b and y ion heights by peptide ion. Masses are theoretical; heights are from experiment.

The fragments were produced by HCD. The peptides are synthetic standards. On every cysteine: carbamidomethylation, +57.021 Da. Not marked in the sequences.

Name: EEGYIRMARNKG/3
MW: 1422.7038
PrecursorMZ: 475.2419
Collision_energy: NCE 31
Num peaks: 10
259.092 10 b2
416.732 120 y7++
473.274 300 y8++
474.278 40 y4
545.315 30 y5
554.806 110 y9++
583.317 999 y10++
610.796 30 b10++
647.838 140 y11++
676.356 30 y6

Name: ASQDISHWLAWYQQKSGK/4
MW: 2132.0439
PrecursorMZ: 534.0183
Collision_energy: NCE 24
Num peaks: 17
147.113 43 y1
159.076 391 b2
419.725 43 y7++
511.265 43 y12+++
512.764 130 y8++
540.276 261 y13+++
548.283 174 y9++
577.970 174 y14+++
604.825 87 y10++
616.313 999 y15+++
658.999 956 y16+++
675.378 87 y6
688.010 782 y17+++
697.864 174 y11++
809.910 87 y13++
866.452 87 y14++
923.965 87 y15++

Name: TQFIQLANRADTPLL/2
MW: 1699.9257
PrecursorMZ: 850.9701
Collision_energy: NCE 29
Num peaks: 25
230.114 999 b2
245.186 120 y2
342.239 809 y3
377.182 789 b3
443.286 150 y4
490.266 160 b4
536.799 20 b9++
572.317 20 b10++
618.325 80 b5
629.831 50 b11++
680.354 100 b12++
728.881 40 b13++
731.409 70 b6
785.452 100 y7
802.446 30 b7
899.495 210 y8
970.532 450 y9
1072.590 70 b9
1083.616 360 y10
1143.627 70 b10
1211.674 559 y11
1258.654 440 b11
1324.758 240 y12
1359.702 729 b12
1471.827 310 y13

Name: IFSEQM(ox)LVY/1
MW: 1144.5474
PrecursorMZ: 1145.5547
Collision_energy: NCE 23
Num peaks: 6
541.269 50 y4
669.328 70 y5
752.328 260 b6
865.412 490 b7
885.402 40 y7
964.481 999 b8

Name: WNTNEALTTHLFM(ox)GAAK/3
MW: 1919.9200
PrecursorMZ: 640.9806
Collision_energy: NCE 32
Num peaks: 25
147.113 397 y1
218.150 385 y2
289.187 48 y3
301.130 409 b2
346.208 229 y4
402.177 96 b3
445.731 385 y8++
493.244 193 y5
496.255 241 y9++
546.779 445 y10++
603.321 470 y11++
638.840 650 y12++
640.312 686 y6
641.315 759 b11++
703.361 470 y13++
753.396 554 y7
760.382 578 y14++
810.906 999 y15++
867.928 578 y16++
890.455 481 y8
991.503 325 y9
1092.551 518 y10
1205.635 241 y11
1276.672 132 y12
1405.714 24 y13

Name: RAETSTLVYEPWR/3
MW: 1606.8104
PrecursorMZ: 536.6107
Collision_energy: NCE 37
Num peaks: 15
175.119 509 y1
229.629 60 y3++
357.188 80 b3
361.198 60 y2
458.251 979 y3
532.282 40 y8++
545.268 80 b5
587.294 280 y4
646.315 719 b6
750.357 999 y5
759.400 699 b7
849.425 350 y6
858.468 220 b8
962.509 40 y7
1021.531 20 b9

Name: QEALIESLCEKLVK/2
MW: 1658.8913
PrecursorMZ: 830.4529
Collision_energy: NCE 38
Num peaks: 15
147.113 360 y1
246.181 210 y2
258.108 749 b2
329.146 999 b3
359.265 150 y3
442.230 230 b4
487.360 290 y4
616.403 100 y5
776.433 200 y6
889.518 50 y7
976.550 300 y8
1105.592 400 y9
1218.676 270 y10
1331.760 120 y11
1402.797 90 y12

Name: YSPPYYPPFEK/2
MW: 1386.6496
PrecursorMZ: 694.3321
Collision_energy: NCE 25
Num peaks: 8
251.103 10 b2
520.758 40 y8++
569.284 999 y9++
612.800 10 y10++
617.329 40 y5
780.393 10 y6
1040.509 60 y8
1137.562 40 y9

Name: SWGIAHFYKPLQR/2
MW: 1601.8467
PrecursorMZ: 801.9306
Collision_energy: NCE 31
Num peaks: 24
175.119 340 y1
274.119 250 b2
331.140 649 b3
400.198 100 b7++
444.224 130 b4
476.274 60 y7++
513.314 809 y4
515.261 120 b5
544.804 739 y8++
580.322 500 y9++
636.864 150 y10++
641.409 260 y5
652.320 330 b6
665.375 589 y11++
758.415 230 y12++
799.389 290 b7
804.473 809 y6
951.541 999 y7
962.452 150 b8
1088.600 819 y8
1090.547 80 b9
1159.637 649 y9
1329.743 190 y11
1428.742 100 b12

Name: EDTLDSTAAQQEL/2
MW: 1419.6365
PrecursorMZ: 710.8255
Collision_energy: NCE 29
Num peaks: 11
132.102 999 y1
245.077 314 b2
261.145 278 y2
346.124 592 b3
389.203 537 y3
517.262 204 y4
574.235 370 b5
588.299 389 y5
833.352 444 b8
904.389 389 b9
1160.507 240 b11

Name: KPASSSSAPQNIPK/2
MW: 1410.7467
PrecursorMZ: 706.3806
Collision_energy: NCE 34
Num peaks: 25
147.113 160 y1
226.155 260 b2
244.166 999 y2
297.192 50 b3
357.250 50 y3
384.224 30 b4
407.209 30 b9++
471.238 50 b10++
528.259 60 b11++
558.288 20 b6
584.801 10 b12++
633.328 20 b13++
642.333 70 y13++
645.320 40 b7
696.404 180 y6
716.357 509 b8
767.441 30 y7
854.473 40 y8
941.469 180 b10
1028.537 50 y10
1055.512 280 b11
1115.569 110 y11
1168.596 200 b12
1186.606 100 y12
1283.659 100 y13

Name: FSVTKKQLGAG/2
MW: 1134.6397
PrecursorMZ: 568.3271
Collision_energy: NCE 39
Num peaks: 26
147.076 330 y2
204.098 190 y3
235.108 999 b2
287.171 20 y6++
317.182 90 y4
334.176 50 b3
351.219 60 y7++
401.743 340 y8++
410.240 60 b7++
435.224 60 b4
445.241 100 y5
451.277 180 y9++
466.782 30 b8++
494.793 390 y10++
495.293 160 b9++
530.811 10 b10++
563.319 10 b5
573.336 509 y6
691.414 50 b6
701.430 360 y7
802.478 589 y8
819.472 70 b7
901.547 130 y9
932.556 30 b8
988.579 90 y10
989.578 50 b9

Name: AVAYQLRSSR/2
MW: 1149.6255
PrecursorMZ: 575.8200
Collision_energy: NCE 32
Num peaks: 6
171.113 999 b2
175.119 599 y1
242.150 599 b3
349.183 200 y3
490.767 400 y8++
976.521 400 b9